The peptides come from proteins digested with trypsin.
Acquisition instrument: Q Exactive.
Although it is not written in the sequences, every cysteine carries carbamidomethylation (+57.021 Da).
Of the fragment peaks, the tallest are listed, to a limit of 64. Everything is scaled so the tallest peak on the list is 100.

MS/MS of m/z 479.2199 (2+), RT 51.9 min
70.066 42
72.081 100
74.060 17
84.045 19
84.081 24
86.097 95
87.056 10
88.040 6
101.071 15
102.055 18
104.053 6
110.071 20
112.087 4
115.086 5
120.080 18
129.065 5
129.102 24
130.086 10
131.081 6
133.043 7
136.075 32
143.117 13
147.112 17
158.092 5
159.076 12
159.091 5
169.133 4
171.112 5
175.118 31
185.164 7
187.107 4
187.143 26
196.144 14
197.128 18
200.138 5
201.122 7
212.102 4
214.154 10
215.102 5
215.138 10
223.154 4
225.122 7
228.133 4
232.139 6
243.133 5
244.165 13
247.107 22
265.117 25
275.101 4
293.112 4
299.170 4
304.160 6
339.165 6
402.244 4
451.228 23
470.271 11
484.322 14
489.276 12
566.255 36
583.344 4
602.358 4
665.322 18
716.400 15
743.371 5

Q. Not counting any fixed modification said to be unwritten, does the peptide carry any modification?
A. No, nothing to report.

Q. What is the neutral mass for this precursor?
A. The m/z less the proton mass (1.00728), all multiplied by 2, is 956.425 Da.

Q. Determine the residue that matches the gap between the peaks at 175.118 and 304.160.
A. The difference is 129.042, which corresponds to glutamate (E), residue mass 129.043.

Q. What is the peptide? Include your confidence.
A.
1. EYVDFER (0.99)

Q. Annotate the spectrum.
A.
imm(V) 72.08
imm(E-H2O) 84.05
imm(D) 88.04
a1 102.06
imm(R-NH3) 112.09
imm(F) 120.08
imm(Y) 136.08
y1-NH3 158.09
y1 175.12
a2 265.12
b2-H2O 275.10
b2 293.11
y2 304.16
y3 451.23
y4 566.26
y5 665.32

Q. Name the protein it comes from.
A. Core-binding factor subunit beta (CBFB, A0A671VFR3), residues 84 to 90.

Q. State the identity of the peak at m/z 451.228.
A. The peak at m/z 451.228 is y3: the last 3 residues (FER), charge 1+.

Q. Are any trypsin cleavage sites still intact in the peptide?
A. None.